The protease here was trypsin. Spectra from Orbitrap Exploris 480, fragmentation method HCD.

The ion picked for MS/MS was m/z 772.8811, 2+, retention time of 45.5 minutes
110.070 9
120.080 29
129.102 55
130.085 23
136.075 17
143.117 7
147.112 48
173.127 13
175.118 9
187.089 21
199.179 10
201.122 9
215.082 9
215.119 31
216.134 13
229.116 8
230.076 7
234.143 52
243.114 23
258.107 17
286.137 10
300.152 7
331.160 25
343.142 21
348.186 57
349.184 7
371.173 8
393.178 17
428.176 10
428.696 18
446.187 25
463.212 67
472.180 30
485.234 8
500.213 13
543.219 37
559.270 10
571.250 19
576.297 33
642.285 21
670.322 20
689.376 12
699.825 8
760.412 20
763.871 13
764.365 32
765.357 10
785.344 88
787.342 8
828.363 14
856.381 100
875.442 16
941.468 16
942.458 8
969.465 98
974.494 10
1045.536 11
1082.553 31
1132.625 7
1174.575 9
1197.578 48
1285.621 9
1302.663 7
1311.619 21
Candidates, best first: not identified
Neutral mass: 1543.748 Da